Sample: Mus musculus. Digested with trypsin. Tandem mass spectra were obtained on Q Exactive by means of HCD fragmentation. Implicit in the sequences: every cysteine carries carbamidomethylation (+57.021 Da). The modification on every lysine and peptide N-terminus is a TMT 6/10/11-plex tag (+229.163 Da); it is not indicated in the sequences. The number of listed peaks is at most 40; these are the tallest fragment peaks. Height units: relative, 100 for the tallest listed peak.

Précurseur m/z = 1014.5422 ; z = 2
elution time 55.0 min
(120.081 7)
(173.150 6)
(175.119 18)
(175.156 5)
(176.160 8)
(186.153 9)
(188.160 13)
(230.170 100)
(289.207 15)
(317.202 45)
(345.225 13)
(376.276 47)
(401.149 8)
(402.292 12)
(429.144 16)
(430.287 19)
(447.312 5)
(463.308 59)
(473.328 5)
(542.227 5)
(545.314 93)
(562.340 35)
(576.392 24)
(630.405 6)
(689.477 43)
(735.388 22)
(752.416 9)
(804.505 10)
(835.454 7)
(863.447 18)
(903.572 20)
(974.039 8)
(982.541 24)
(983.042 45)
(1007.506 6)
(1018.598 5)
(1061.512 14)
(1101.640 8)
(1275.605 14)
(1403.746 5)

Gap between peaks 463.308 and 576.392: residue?
Difference 113.084, in line with leucine or isoleucine (L/I) (residue mass 113.084).

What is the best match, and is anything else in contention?
SLDW(kyn)QM(ox)DVDLLSK (fairly high)

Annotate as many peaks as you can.
y1 = 376.276; y2 = 463.308; y3 = 576.392; y4 = 689.477; y5 = 804.505; y6 = 903.572; y7 = 1018.598; b1 = 317.202; b2 = 430.287; b3 = 545.314; b4 = 735.388; b5 = 863.447; y8-CH4SO = 1101.640; b7-CH4SO = 1061.512; b9-CH4SO = 1275.605; a1 = 289.207; a2 = 402.292; a5 = 835.454; prec-CH4SO++ = 982.541; intact tag = 230.170; prec-CH4SO++ M+1 = 983.042

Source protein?
26S proteasome non-ATPase regulatory subunit 6 (Psmd6, Q99JI4), residues 60 to 72.